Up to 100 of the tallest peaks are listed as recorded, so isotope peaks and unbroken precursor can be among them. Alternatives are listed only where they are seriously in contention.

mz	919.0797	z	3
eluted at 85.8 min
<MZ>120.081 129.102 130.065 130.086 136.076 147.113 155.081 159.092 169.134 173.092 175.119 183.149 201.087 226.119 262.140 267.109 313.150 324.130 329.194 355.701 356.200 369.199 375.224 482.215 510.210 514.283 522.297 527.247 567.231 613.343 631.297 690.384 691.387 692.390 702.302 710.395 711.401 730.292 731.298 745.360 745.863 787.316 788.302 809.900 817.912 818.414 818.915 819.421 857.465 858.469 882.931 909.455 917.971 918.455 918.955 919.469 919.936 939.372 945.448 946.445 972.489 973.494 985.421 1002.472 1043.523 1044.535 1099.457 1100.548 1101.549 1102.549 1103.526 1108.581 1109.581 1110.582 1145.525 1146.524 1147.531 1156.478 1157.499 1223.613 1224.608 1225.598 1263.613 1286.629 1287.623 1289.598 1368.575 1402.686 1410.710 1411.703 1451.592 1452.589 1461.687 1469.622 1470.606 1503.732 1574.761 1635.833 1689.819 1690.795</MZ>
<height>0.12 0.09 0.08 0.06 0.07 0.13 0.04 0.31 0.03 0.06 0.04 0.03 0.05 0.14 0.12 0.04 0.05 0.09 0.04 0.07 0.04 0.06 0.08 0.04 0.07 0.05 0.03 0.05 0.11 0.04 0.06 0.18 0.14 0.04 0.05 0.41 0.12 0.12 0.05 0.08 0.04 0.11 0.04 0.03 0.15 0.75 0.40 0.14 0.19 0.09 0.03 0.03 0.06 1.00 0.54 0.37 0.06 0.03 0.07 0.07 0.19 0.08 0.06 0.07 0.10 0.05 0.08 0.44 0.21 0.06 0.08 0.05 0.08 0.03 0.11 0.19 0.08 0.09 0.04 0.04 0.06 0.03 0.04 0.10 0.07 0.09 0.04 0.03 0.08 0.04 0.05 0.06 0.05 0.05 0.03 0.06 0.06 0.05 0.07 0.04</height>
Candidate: [+42.0106]-SHGWGYGPTNGPDTWGADFPVANGPR
Estimated confidence: 99%
PTMs: acetylation on the N-terminus | Molecular formula: C124H167N35O38 | Mass error: -1.4 ppm | Matched intensity: 37% | From protein: Carbonic anhydrase (cahz, A0A8P4KG53) | Location: 2-27 | Organism: Dicentrarchus labrax | Measured neutral mass: 2754.217 Da
Marked peaks: 1100.55 y_11+, 710.40 y_7+, 159.09 imm(W), 1101.55 y_11+ isotope, 857.47 y_8+, 972.49 y_9+, 120.08 imm(F), 711.40 y_7+ isotope, 730.29 b_6+, 787.32 b_7+, 567.23 b_5+, 1043.52 y_10+, 1286.63 y_12+, 324.13 b_3+, 858.47 y_8+ isotope, 1156.48 b_11+, 1099.46 b_10+, 973.49 y_9+ isotope, 1287.62 y_12+ isotope, 355.70 y_7++, 136.08 imm(Y), 510.21 b_4+, 985.42 b_9+, 1102.55 y_11+ 2nd isotope, 1452.59 b_14-NH3+, 731.30 b_6+ isotope, 702.30 a_6+, 1451.59 b_14-H2O+, 1044.54 y_10+ isotope, 1469.62 b_14+, 313.15 int(PTN), 267.11 b_2+, 482.22 a_4+, 1368.58 b_13+, 329.19 y_3+, 155.08 int(GP), 175.12 y_1+, 613.34 y_6+, 356.20 y_7++ isotope

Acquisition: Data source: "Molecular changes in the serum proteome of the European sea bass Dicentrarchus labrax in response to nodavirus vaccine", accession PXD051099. Organism: Dicentrarchus labrax. The protease used was trypsin. Source instrument: Orbitrap Exploris 480.